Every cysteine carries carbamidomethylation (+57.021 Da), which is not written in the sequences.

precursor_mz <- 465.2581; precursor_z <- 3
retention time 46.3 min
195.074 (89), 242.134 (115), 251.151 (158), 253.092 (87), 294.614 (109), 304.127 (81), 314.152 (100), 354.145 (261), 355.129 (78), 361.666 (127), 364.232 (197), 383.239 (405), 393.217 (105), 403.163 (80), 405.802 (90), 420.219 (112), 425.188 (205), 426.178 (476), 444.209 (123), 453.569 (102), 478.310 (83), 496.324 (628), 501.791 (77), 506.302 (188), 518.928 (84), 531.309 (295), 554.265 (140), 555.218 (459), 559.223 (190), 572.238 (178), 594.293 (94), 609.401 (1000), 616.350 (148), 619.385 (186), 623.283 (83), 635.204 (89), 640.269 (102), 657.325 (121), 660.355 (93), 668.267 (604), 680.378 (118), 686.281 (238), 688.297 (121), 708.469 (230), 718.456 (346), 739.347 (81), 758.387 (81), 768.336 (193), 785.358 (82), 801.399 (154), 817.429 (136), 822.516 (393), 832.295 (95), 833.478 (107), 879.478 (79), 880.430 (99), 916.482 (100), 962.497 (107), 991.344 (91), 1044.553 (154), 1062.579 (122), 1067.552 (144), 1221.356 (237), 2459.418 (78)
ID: QWQENVLIHVK [confident]
Mods: none
Chemical formula: C64H100N18O17
Calculated mass: 1392.7514 Da
Precursor error: +0.8 ppm
Bonds covered: 5 of 10
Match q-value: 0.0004
Stretches of unproven order: Q1-E4, H9-K11
Interpreted peaks:
int LIH: 364.23
y3: 383.24
b3-18: 425.19
b3-17: 426.18
y4-18: 478.31
y4: 496.32
y9-18^2: 531.31
b4-17: 555.22
b4: 572.24
y5: 609.40
b5-18: 668.27
b5: 686.28
y6: 708.47
b6-17: 768.34
b6: 785.36
y7: 822.52
b7-18: 880.43
y9-17: 1062.58

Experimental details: Proteolysis was carried out with trypsin. Note that the instrument was timsTOF Pro.